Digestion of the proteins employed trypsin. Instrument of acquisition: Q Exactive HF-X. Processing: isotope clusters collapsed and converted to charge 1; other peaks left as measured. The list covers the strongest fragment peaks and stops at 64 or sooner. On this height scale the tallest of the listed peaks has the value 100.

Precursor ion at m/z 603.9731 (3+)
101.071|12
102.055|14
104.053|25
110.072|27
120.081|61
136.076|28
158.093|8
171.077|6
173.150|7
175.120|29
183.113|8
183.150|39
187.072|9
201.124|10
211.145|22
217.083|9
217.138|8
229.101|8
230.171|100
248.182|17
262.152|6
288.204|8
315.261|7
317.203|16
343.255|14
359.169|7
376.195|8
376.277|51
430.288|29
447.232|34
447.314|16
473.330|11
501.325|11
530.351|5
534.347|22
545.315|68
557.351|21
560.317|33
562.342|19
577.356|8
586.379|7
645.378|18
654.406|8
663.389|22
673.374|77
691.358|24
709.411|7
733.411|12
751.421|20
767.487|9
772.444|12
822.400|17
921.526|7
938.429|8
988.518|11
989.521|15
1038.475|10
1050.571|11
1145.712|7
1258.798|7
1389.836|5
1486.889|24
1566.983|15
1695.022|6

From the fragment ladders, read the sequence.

Taking the precursor at m/z 603.9731 with its charge of 3+, we get a neutral mass of 1808.897 Da.

y ladder, starting at 19.018 for water plus a proton, read from the C-terminus:
y1 175.120: +156.102 = R
y2 262.152: +87.032 = S
y3 376.195: +114.043 = N
y4 447.232: +71.037 = A
y5 560.317: +113.085 = L/I
y6 691.358: +131.041 = M
y7 822.400: +131.042 = M
y9 1038.475: +216.075 = possibly D + T, or E + S (order not shown)
From the final y ion to the full peptide (MH+): 771.43 = unidentified residues

b series, read from the N-terminus, starting from a proton (1.007):
b1 317.203: +316.196 = S with the terminal +229.16
b2 430.288: +113.085 = L/I
b3 545.315: +115.027 = D
b4 673.374: +128.059 = Q
b5 772.444: +99.070 = V
b7 988.518: +216.074 = possibly D + T, or E + S (order not shown)

The steps fix [+229.1629]-SLDQV{216.074}MMLANSR, where a mass stands for residues that they leave open. Read L as L or I.

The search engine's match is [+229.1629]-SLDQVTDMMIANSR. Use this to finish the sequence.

216.074: TD, 216.075 by calculation
Total: 1808.896 Da calculated, 1808.897 Da from the precursor.

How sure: high
Marked peaks: y1 +R = 175.12, y2 +S = 262.15, y3 +N = 376.20, y4 +A = 447.23, y5 +I = 560.32, y6 +M = 691.36, y7 +M = 822.40, y9 +TD = 1038.48, b1 +[+229.1629]-S = 317.20, b2 +L = 430.29, b3 +D = 545.32, b4 +Q = 673.37, b5 +V = 772.44, b7 +TD = 988.52, y1-17 = 158.09, y3-17 = 359.17, a4 = 645.38, imm(Q) = 101.07, imm(M) = 104.05, whole tag = 230.17